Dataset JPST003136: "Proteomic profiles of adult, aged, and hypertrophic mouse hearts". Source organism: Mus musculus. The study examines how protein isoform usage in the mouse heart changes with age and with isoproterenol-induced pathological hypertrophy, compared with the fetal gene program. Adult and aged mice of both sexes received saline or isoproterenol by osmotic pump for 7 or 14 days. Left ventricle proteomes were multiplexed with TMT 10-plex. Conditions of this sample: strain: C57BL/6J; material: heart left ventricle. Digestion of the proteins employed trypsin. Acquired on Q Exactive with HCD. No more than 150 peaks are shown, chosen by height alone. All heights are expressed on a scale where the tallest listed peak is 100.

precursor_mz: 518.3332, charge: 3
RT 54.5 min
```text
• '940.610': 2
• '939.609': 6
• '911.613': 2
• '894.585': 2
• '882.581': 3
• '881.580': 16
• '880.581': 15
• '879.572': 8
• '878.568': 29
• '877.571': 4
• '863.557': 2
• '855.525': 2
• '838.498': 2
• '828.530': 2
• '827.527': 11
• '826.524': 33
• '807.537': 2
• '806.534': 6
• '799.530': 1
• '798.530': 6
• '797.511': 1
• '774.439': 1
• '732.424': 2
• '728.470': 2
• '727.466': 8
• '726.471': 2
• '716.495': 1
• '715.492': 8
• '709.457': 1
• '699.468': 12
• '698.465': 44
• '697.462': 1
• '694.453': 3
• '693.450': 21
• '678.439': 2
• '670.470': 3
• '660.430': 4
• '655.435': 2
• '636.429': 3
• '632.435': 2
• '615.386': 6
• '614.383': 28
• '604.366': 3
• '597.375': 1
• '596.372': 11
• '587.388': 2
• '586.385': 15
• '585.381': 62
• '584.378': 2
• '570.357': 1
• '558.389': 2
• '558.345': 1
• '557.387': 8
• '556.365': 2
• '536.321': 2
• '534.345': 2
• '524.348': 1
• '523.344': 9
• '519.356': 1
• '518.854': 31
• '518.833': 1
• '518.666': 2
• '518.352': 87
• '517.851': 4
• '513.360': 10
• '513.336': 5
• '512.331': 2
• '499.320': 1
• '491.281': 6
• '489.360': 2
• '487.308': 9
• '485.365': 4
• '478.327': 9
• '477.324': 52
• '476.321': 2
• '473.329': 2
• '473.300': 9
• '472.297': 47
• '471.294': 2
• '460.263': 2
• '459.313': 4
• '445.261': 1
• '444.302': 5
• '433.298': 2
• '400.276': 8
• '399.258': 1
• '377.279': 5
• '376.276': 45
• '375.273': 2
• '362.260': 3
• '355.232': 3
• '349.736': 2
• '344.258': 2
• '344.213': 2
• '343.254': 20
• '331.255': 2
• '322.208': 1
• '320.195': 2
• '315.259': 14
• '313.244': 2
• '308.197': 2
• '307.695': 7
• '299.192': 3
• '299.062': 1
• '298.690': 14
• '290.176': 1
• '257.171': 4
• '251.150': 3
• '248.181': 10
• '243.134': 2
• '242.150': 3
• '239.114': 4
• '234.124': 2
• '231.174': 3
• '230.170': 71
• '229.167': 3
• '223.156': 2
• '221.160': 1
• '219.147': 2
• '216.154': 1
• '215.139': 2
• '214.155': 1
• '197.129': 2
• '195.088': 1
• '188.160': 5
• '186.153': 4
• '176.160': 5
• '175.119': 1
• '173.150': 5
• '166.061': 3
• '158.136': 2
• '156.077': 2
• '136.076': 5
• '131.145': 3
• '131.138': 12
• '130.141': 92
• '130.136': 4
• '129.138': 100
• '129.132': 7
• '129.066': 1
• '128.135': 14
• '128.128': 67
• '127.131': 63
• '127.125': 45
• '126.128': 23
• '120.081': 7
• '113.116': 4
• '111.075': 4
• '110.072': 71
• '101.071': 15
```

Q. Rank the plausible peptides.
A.
1. [TMT6plex]-LEILQIHTK[TMT6plex]: almost certain

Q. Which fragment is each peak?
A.
- 376.276: y1
- 477.324: y2
- 614.383: y3
- 307.695: y3++
- 727.466: y4
- 855.525: y5
- 343.254: b1
- 472.297: b2
- 585.381: b3
- 698.465: b4
- 826.524: b5
- 939.609: b6
- 459.313: y2-H2O
- 596.372: y3-H2O
- 298.690: y3-H2O++
- 709.457: y4-H2O
- 355.232: y4-H2O++
- 838.498: y5-NH3
- 315.259: a1
- 444.302: a2
- 557.387: a3
- 670.470: a4
- 798.530: a5
- 911.613: a6
- 512.331: precursor-H2O+++
- 214.155: internal-LQ-CO
- 215.139: internal-EI-CO
- 223.156: internal-IH-CO
- 239.114: internal-HT
- 242.150: internal-LQ
- 243.134: internal-EI
- 251.150: internal-IH
- 101.071: Q immonium
- 110.072: H immonium
- 230.170: cleaved tag
- 126.128: reporter
- 127.125: reporter
- 127.131: reporter
- 128.128: reporter
- 128.135: reporter
- 129.132: reporter
- 129.138: reporter
- 130.136: reporter
- 130.141: reporter
- 131.138: reporter
- 131.145: reporter
- 111.075: H immonium isotope
- 231.174: cleaved tag isotope
- 299.192: y3-H2O++ isotope
- 308.197: y3++ isotope
- 344.258: b1 isotope
- 377.279: y1 isotope
- 473.300: b2 isotope
- 478.327: y2 isotope
- 558.389: a3 isotope
- 586.385: b3 isotope
- 587.388: b3 2nd isotope
- 597.375: y3-H2O isotope
- 615.386: y3 isotope
- 699.468: b4 isotope
- 728.470: y4 isotope
- 799.530: a5 isotope
- 827.527: b5 isotope
- 828.530: b5 2nd isotope
- 940.610: b6 isotope

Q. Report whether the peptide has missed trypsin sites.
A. None.